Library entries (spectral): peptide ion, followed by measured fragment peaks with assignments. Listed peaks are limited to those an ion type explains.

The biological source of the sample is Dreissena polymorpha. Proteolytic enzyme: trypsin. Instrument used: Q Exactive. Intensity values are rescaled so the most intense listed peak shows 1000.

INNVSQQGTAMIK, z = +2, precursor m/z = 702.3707
BEGIN PEAKS
101.071; 77 = imm(Q)
129.102; 446 = y(1)-18
130.086; 156 = y(1)-17
147.113; 354 = y(1)
186.124; 239 = internal NV-28
200.139; 82 = a(2)
211.107; 136 = b(2)-17
214.118; 74 = internal NV
228.134; 824 = b(2)
229.093; 344 = internal NN
260.196; 166 = y(2)
325.150; 148 = b(3)-17
328.160; 133 = internal NNV
342.177; 665 = b(3)
391.237; 160 = y(3)
413.250; 93 = a(4)
441.247; 90 = b(4)
462.276; 137 = y(4)
563.321; 77 = y(5)
620.344; 275 = y(6)
730.388; 84 = y(7)-18
731.376; 188 = y(7)-17
748.406; 156 = y(7)
859.433; 138 = y(8)-17
876.467; 117 = y(8)
945.486; 80 = y(9)-18
963.491; 1000 = y(9)
1062.566; 145 = y(10)
1176.601; 209 = y(11)
END PEAKS
Probability correct: 99%

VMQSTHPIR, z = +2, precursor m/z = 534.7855
BEGIN PEAKS
84.045; 222 = imm(Q-17)
86.097; 148 = imm(L/I)
101.071; 410 = imm(Q)
104.053; 261 = imm(M)
110.072; 1000 = imm(H)
175.119; 554 = y(1)
203.121; 962 = a(2)
231.116; 119 = b(2)
260.106; 131 = internal MQ
368.229; 66 = y(3)-17
385.257; 624 = y(3)
410.724; 278 = y(7)-18(2+)
411.218; 272 = y(7)-17(2+)
485.250; 256 = y(8)(2+)
522.313; 206 = y(4)
623.360; 285 = y(5)
710.395; 807 = y(6)
821.424; 186 = y(7)-17
838.452; 916 = y(7)
969.491; 198 = y(8)
END PEAKS
Probability correct: 99%

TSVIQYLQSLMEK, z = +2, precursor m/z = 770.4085
BEGIN PEAKS
129.102; 354 = y(1)-18
130.086; 166 = y(1)-17
136.075; 229 = imm(Y)
147.112; 298 = y(1)
161.092; 143 = a(2)
171.077; 186 = b(2)-18
185.165; 203 = internal VI-28
187.107; 58 = internal SV
189.087; 295 = b(2)
201.124; 137 = internal SL
213.160; 80 = internal VI
216.098; 72 = internal QS
242.150; 308 = internal IQ
258.145; 66 = y(2)-18
270.144; 1000 = b(3)-18
288.156; 427 = b(3)
405.215; 147 = internal IQY
407.196; 229 = y(3)
520.278; 127 = y(4)
607.311; 281 = y(5)
718.346; 70 = y(6)-17
735.370; 201 = y(6)
848.456; 393 = y(7)
1011.516; 539 = y(8)
1122.539; 291 = y(9)-17
1139.578; 280 = y(9)
1252.661; 223 = y(10)
END PEAKS
Probability correct: 99%

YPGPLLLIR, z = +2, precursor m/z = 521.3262
BEGIN PEAKS
86.097; 386 = imm(L/I)
127.087; 118 = internal PG-28
136.076; 656 = imm(Y)
155.082; 292 = internal PG
175.119; 197 = y(1)
183.149; 96 = internal PL-28
211.145; 66 = internal PL
227.176; 50 = internal LL
233.129; 204 = a(2)
252.134; 53 = internal PGP
261.123; 132 = b(2)
268.164; 53 = internal GPL
288.203; 74 = y(2)
324.229; 28 = internal PLL
362.758; 389 = y(6)(2+)
365.217; 52 = internal PGPL
401.288; 174 = y(3)
439.794; 458 = y(8)(2+)
514.371; 313 = y(4)
627.456; 164 = y(5)
724.508; 476 = y(6)
764.502; 49 = y(7)-17
781.529; 1000 = y(7)
878.584; 203 = y(8)
END PEAKS
Probability correct: 99%